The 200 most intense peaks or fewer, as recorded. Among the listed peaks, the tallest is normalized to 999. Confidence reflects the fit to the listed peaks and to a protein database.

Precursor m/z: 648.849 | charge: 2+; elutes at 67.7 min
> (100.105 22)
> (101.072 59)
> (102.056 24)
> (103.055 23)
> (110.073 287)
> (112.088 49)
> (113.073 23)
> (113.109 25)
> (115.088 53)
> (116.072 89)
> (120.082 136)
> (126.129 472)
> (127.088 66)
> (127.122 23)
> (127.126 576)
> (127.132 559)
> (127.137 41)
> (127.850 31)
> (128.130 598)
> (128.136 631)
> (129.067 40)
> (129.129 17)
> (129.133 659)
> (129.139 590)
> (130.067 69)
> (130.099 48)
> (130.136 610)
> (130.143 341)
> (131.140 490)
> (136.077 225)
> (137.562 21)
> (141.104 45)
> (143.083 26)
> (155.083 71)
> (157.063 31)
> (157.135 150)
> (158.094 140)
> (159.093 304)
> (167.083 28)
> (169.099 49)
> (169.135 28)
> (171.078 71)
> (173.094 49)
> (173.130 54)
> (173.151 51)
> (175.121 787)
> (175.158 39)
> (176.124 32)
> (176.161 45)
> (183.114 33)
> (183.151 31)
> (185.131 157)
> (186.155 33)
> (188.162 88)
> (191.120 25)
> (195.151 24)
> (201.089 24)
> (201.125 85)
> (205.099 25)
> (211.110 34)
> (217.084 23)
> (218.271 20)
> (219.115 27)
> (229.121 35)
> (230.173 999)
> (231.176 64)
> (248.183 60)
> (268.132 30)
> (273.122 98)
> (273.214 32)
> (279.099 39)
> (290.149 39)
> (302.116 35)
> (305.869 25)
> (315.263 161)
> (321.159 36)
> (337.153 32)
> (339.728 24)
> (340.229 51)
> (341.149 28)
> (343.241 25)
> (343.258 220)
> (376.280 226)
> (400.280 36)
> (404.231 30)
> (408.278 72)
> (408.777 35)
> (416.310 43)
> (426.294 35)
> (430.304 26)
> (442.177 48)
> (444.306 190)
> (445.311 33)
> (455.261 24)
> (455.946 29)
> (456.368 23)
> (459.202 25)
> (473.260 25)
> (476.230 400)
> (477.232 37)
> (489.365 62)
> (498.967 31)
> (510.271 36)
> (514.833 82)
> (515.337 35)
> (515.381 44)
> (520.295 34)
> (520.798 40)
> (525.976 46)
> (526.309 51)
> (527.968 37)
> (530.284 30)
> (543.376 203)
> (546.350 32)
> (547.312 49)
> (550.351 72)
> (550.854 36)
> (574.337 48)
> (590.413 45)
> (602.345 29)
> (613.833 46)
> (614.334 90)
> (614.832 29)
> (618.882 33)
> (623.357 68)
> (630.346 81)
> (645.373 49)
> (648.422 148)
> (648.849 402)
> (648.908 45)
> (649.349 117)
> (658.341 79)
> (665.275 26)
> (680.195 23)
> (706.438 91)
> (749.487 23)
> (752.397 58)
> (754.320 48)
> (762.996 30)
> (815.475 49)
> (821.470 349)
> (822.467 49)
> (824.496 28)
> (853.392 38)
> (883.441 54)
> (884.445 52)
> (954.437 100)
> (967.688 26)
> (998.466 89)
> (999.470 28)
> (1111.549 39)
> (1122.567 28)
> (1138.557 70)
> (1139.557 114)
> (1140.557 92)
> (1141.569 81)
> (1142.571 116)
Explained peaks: 175.12 y1 +R, 290.15 y2 +D, 476.23 y3 +W, 754.32 y5 +YD, 853.39 y6 +V, 954.44 y7 +T, 343.26 b1 +[TMT6plex]-L, 444.31 b2 +T, 543.38 b3 +V, 706.44 b4 +Y, 821.47 b5 +D, 1122.57 b7 +WD, 158.09 y1-NH3, 273.12 y2-NH3, 459.20 y3-NH3, 426.29 b2-H2O, 315.26 a1, 416.31 a2, 515.38 a3, 648.85 precursor++, 112.09 imm(R-NH3), 136.08 imm(Y), 159.09 imm(W), 230.17 intact tag, 126.13 reporter ion, 127.12 reporter ion, 127.13 reporter ion, 127.13 reporter ion, 127.14 reporter ion, 128.13 reporter ion, 128.14 reporter ion, 129.13 reporter ion, 129.13 reporter ion, 129.14 reporter ion, 130.14 reporter ion, 130.14 reporter ion, 131.14 reporter ion, 176.12 y1 iso1, 231.18 intact tag iso1, 445.31 b2 iso1, 477.23 y3 iso1, 649.35 precursor++ iso1, 822.47 b5 iso1
ID: [TMT6plex]-LTVYDWDR - confident, 99%
Modified residues: a TMT 6/10/11-plex tag on the N-terminus
Molecular formula: C57[13C]4H90N13[15N]O17
Monoisotopic mass: 1295.6713 Da
Share of listed intensity explained: 65%
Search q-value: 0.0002
Protein: Myoferlin (Myof, Q69ZN7)
Position in protein: 440-447
Neutral mass: 1295.683 Da
Order not fixed by the main ion series: none

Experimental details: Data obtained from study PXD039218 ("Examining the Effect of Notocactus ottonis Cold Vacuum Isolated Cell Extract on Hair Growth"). Enzymatic digestion was performed using trypsin. The peptide ions were fragmented by HCD; the mass spectrometer was Q Exactive.